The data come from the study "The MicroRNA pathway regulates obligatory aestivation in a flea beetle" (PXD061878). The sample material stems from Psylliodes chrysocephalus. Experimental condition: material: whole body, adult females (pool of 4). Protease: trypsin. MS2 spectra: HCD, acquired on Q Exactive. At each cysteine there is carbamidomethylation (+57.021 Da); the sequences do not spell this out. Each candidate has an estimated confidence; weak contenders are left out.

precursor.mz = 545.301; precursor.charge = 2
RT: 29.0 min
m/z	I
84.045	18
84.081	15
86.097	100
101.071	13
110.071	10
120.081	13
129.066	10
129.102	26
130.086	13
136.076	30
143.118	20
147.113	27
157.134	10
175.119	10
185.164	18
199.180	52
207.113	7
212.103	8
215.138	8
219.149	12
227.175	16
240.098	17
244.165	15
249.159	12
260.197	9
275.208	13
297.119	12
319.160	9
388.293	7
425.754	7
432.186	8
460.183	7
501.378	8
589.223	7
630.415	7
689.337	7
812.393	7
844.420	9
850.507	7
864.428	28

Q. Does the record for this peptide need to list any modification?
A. Yes. To report: cyclisation to pyroglutamate on the N-terminus.

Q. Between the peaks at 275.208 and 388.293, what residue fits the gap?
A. Delta = 113.085; match: leucine or isoleucine (L/I) (residue mass 113.084).

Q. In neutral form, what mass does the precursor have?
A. 1088.587 Da, where the mass equals 2 times (m/z − 1.00728).

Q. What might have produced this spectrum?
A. (pyro)-QQGYELLKK
Est. probability: 99%

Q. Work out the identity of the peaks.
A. {"immonium L/I": 86.097, "LL-28 internal": 199.180, "immonium Y": 136.076, "y1": 147.113, "y1-18": 129.102, "a1": 84.045, "b2": 240.098, "LL internal": 227.175, "immonium K-17": 84.081, "immonium Q": 101.071, "y1-17": 130.086, "y2": 275.208, "b3": 297.119, "a4": 432.186, "y4": 501.378, "a2": 212.103, "y7^2": 425.754, "b4": 460.183, "y5": 630.415, "y7": 850.507, "y3": 388.293, "b5": 589.223}

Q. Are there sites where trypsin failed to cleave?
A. Number missed: 1, directly after K8.